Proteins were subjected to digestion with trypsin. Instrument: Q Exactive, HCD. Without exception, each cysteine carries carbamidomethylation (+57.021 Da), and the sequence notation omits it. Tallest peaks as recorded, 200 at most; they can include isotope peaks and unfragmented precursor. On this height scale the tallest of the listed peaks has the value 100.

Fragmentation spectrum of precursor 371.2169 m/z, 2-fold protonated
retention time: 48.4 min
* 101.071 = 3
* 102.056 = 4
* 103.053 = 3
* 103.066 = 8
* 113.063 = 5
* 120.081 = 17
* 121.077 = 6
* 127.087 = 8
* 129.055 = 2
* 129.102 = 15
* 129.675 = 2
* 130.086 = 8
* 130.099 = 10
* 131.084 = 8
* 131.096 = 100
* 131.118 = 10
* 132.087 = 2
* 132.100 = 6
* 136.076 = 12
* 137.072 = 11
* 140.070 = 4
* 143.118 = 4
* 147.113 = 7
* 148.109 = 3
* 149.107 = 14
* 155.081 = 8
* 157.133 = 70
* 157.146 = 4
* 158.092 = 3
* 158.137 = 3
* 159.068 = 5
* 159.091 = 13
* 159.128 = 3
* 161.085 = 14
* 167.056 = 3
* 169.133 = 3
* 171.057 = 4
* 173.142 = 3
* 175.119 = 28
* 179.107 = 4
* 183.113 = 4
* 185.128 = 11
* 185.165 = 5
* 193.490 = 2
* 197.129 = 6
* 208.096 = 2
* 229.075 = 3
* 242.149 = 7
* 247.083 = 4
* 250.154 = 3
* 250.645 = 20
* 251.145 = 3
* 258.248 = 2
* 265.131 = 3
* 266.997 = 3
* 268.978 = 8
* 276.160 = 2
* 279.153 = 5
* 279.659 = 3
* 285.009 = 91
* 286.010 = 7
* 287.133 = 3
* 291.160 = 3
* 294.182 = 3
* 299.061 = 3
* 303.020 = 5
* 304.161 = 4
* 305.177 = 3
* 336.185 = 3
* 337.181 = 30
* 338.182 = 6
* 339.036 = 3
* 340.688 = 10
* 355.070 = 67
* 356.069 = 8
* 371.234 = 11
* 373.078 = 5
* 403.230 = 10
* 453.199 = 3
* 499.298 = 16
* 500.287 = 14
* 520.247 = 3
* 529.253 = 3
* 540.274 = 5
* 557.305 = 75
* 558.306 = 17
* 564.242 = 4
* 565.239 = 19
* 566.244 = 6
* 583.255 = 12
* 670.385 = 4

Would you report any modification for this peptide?
None.

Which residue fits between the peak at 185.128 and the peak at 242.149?
Measured gap 57.021 versus residue mass 57.021: a match to glycine (G).

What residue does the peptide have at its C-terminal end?
Arginine, symbol R.

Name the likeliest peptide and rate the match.
ALGPVER, probability 0.99

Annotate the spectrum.
102.056	E immonium
157.133	a2
158.092	y1-NH3
158.137	a2 13C
175.119	y1
185.128	b2
242.149	b3
250.645	y4(2+)
251.145	y4(2+) 13C
279.153	y5(2+)
287.133	y2-NH3
304.161	y2
403.230	y3
500.287	y4
540.274	y5-NH3
557.305	y5
558.306	y5 13C
670.385	y6